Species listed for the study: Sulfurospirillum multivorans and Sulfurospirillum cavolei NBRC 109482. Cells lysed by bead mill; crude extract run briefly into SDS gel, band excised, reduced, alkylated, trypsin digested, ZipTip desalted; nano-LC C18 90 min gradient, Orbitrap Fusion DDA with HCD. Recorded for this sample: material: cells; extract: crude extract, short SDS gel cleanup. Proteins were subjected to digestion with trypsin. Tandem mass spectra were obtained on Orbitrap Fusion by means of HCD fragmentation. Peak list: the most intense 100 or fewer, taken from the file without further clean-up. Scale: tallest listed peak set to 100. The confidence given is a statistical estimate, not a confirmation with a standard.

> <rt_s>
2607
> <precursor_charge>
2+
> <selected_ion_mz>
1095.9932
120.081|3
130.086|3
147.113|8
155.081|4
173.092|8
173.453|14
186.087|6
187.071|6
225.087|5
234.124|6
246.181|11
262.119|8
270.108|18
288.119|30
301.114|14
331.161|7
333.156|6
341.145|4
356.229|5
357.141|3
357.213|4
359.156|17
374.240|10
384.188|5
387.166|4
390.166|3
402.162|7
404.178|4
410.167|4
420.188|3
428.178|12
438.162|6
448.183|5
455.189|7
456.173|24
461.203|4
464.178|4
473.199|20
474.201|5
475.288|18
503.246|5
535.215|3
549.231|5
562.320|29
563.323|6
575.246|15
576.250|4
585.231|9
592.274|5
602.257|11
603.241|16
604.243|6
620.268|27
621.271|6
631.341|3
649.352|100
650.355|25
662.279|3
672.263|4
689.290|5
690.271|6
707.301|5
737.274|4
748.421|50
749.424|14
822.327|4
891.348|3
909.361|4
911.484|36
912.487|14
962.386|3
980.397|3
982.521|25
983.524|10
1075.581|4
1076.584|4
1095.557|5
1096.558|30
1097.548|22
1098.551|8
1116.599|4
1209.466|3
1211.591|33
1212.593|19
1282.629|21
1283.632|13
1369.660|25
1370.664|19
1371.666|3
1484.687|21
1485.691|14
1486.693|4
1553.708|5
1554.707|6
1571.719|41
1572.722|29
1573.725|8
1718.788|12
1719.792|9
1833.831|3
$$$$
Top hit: ATDANFSDSANDAYVSSTQVK, 0.99
Modifications: none; Monoisotopic mass: 2189.9713 Da; Intensity explained: 84%; From protein: Transcription termination factor Rho (rho, A0AA86AJW6); Taxon: Sulfurospirillum multivorans
Fragment annotation: imm F at 120.081, y1-NH3 at 130.086, y1 at 147.113, b2-H2O at 155.081, b2 at 173.092, AN internal at 186.087, DA internal at 187.071, NF-CO internal at 234.124, y2 at 246.181, NF internal at 262.119, b3-H2O at 270.108, b3 at 288.119, DAN internal at 301.114, a4 at 331.161, ANF internal at 333.156, b4-H2O at 341.145, y3-H2O at 356.229, y3-NH3 at 357.213, b4 at 359.156, y3 at 374.240, TDAN internal at 402.162, SSTQ internal at 404.178, ANFS internal at 420.188, DANF internal at 448.183, b5-H2O at 455.189, b5-NH3 at 456.173, NFSD internal at 464.178, b5 at 473.199, b5 M+1 at 474.201, y4 at 475.288, y5 at 562.320, y5 M+1 at 563.323, a6 at 592.274, b6-H2O at 602.257, b6-NH3 at 603.241, b6-NH3 M+1 at 604.243, b6 at 620.268, b6 M+1 at 621.271, y6-H2O at 631.341, y6 at 649.352, y6 M+1 at 650.355, b7-H2O at 689.290, b7-NH3 at 690.271, b7 at 707.301, y7 at 748.421, y7 M+1 at 749.424, b8 at 822.327, b9-H2O at 891.348, b9 at 909.361, y8 at 911.484, y8 M+1 at 912.487, b10-H2O at 962.386, b10 at 980.397, y9 at 982.521, y9 M+1 at 983.524, b12 at 1209.466, y11 at 1211.591, y11 M+1 at 1212.593, y12 at 1282.629, y12 M+1 at 1283.632, y13 at 1369.660, y13 M+1 at 1370.664, y13 M+2 at 1371.666, y14 at 1484.687, y14 M+1 at 1485.691, y14 M+2 at 1486.693, y15-H2O at 1553.708, y15-H2O M+1 at 1554.707, y15 at 1571.719, y15 M+1 at 1572.722, y15 M+2 at 1573.725, y16 at 1718.788, y16 M+1 at 1719.792